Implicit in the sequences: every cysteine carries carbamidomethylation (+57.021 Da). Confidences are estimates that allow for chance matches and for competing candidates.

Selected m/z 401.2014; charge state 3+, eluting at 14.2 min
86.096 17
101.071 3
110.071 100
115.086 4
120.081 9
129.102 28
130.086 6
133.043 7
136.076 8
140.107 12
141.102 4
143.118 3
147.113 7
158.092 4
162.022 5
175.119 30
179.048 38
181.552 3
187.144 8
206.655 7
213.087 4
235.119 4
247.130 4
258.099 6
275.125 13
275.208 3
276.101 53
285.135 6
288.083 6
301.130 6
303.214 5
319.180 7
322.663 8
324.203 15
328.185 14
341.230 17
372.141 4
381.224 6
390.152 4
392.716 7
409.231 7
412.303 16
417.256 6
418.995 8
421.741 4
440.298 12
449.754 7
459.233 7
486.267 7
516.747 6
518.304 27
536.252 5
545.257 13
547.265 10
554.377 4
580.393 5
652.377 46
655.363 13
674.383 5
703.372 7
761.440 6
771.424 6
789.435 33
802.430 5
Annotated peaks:
* 110.071 = immonium H
* 133.043 = immonium C(cam)
* 179.048 = y1
* 213.087 = internal-PD
* 235.119 = internal-HP
* 247.130 = internal-HH-28
* 275.125 = internal-HH
* 276.101 = y2
* 324.203 = b2-17
* 341.230 = b2
* 390.152 = internal-DHH
* 412.303 = a3
* 440.298 = b3
* 652.377 = b5
* 761.440 = a6
* 771.424 = b6-18
* 789.435 = b6
Top candidate: K[Propionyl]RVPDHHPC (confidence 70%) or [Propionyl]-KRVPDHHPC (confidence 10%)
Protein's organism: Homo sapiens; Observed mass: 1200.582 Da

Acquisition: Species in the dataset: Escherichia coli and Homo sapiens. Experimental condition: strain: A549; material: cells; treatment: 4% formaldehyde fixation; dose: 1 mM labeling reagent; time: 30 min labeling; medium: Ham's F-12K with 10% FBS. Digestion: trypsin. Mass spectrometer Orbitrap Eclipse, fragmentation HCD.